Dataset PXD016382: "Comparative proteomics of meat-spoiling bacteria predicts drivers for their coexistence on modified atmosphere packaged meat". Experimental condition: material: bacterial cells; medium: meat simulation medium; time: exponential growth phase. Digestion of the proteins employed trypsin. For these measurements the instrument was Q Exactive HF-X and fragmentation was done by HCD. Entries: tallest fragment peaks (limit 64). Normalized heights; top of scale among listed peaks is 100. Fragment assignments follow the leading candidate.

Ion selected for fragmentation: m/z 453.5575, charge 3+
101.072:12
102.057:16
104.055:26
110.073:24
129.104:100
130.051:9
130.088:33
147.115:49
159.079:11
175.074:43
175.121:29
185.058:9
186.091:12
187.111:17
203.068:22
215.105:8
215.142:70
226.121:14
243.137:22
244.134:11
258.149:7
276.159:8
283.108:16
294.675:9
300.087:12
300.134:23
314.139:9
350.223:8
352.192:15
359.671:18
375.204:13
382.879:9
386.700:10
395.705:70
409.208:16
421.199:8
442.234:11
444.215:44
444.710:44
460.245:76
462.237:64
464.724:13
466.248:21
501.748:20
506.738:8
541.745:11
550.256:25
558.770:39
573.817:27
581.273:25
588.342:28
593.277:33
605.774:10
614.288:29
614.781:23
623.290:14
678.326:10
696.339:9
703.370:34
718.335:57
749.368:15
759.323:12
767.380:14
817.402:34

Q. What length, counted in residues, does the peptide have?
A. 11 residues.

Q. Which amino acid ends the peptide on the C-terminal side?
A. Arginine, R.

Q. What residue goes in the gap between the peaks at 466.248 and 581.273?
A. Subtraction gives 115.025, which matches the residue mass of aspartate (D) (115.027).

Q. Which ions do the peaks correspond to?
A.
101.072  immonium Q
102.057  immonium E
110.073  immonium H
175.121  y1
215.142  a2
243.137  b2
300.134  internal NGQ
359.671  y5++
409.208  y6++
464.724  y7-NH3++
466.248  y3
501.748  y8++
550.256  y9-NH3++
558.770  y9++
581.273  y4
614.288  y10-H2O++
614.781  y10-NH3++
623.290  y10++
718.335  y5
817.402  y6

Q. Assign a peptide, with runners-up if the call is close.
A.
1) LENGQVHDQYR - near certain, 99%

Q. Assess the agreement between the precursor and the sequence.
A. theoretical_mz=453.5531; error=+9.7 ppm.